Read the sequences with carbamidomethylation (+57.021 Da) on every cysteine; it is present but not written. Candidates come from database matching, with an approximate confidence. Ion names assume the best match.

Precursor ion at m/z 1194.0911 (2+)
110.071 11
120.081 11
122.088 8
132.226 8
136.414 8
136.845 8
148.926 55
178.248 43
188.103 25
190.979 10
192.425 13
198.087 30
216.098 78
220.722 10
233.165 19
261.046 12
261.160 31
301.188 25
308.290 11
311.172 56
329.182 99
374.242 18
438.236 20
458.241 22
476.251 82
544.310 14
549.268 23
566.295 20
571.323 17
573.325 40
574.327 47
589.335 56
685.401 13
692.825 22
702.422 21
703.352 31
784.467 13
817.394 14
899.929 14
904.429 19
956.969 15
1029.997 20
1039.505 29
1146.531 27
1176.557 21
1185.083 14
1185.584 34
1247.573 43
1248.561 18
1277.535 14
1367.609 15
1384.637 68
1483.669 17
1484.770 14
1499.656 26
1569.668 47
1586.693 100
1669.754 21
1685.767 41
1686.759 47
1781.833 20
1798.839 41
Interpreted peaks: y3 +QYK (438.236) | y4 +Q (566.295) | y5 +H (703.352) | y6 +N (817.394) | y7 +S (904.429) | y9 +NQ (1146.531) | y10 +T (1247.573) | y11 +H (1384.637) | y11 2+ (692.825) | y12 +D (1499.656) | y13 +S (1586.693) | y14 +V (1685.767) | y15 +L (1798.839) | y15 2+ (899.929) | y17 2+ +FI (1029.997) | b2 +NT (216.098) | b3 +I (329.182) | b4 +F (476.251) | b5 +I (589.335) | b6 +L (702.422) | b18 2+ (1039.505) | y4-NH3 (549.268) | y11-NH3 (1367.609) | y13-NH3 (1569.668) | y15-NH3 (1781.833) | b2-H2O (198.087) | b3-H2O (311.172) | b4-H2O (458.241) | b5-H2O (571.323) | b6-NH3 (685.401) | b7-NH3 (784.467) | a2 (188.103) | a3 (301.188) | precursor-H2O 2+ (1185.083) | precursor-NH3 2+ (1185.584) | IF-CO internal (233.165) | IF internal (261.160) | IFI internal (374.242) | immonium H (110.071) | immonium F (120.081) | y14 13C (1686.759)
Ranking:
  NTIFILVSDHTNQSNHQQYK [99%]
Mods: none
Theoretical neutral mass: 2386.1666 Da
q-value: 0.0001
Neutral mass: 2386.168 Da
Order not shown by the fragments: N1-T2, N12-Q13, Y19-K20

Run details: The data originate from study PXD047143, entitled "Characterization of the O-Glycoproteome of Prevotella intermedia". The material is from Prevotella intermedia ATCC 25611 = DSM 20706. Conditions of this sample: strain: ATCC 25611. The sample was digested using trypsin. MS instrument: Orbitrap Fusion Lumos.